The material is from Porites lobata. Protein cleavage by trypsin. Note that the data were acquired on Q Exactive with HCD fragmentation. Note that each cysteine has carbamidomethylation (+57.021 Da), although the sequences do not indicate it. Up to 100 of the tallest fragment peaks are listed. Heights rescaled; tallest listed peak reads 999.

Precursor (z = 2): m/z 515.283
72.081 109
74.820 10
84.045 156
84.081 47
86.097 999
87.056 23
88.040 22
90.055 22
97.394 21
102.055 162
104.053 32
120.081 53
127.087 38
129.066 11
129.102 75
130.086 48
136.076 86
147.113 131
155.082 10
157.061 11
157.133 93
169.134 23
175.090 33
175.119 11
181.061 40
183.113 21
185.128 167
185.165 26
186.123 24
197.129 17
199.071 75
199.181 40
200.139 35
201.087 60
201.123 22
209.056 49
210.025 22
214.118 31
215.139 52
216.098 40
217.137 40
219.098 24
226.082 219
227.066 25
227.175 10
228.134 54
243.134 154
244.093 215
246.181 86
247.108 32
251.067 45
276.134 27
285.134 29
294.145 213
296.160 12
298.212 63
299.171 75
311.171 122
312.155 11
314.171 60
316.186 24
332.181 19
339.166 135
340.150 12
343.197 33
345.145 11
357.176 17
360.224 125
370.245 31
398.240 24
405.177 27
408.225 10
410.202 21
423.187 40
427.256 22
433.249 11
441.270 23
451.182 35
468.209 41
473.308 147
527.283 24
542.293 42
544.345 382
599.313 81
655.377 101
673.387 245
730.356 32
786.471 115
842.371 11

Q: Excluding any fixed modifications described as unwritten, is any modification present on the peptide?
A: Nope.

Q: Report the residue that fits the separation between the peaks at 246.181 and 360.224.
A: Subtraction gives 114.043, which matches the residue mass of asparagine (N) (114.043).

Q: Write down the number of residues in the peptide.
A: It has 9 residues.

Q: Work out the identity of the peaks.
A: 147.11 = y1; 246.18 = y2; 360.22 = y3; 473.31 = y4; 544.35 = y5; 673.39 = y6; 786.47 = y7; 244.09 = b2; 357.18 = b3; 129.10 = y1-H2O; 130.09 = y1-NH3; 343.20 = y3-NH3; 655.38 = y6-H2O; 226.08 = b2-H2O; 227.07 = b2-NH3; 339.17 = b3-H2O; 340.15 = b3-NH3; 468.21 = b4-H2O; 102.06 = a1; 216.10 = a2; 157.13 = int AL-CO; 185.13 = int AL; 186.12 = int NV-CO; 200.14 = int NL-CO; 201.09 = int EA; 214.12 = int NV; 215.14 = int LE-CO; 228.13 = int NL; 243.13 = int LE; 296.16 = int LEA-H2O; 299.17 = int ALN; 314.17 = int LEA; 398.24 = int ALNV; 427.26 = int LEAL; 72.08 = imm V; 84.05 = imm E-H2O; 84.08 = imm K-NH3; 86.10 = imm L/I; 87.06 = imm N

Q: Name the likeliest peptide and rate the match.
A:
#1 ENLEALNVK (firm)

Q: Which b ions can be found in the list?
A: b2 and b3.

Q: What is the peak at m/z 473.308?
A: The peak at m/z 473.308 comes from y4, that is, the last 4 residues (LNVK), charge 1+.

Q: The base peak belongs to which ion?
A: m/z 86.097 = imm L/I; the immonium ion of leucine or isoleucine.

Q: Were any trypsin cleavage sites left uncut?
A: Missed cleavages: none.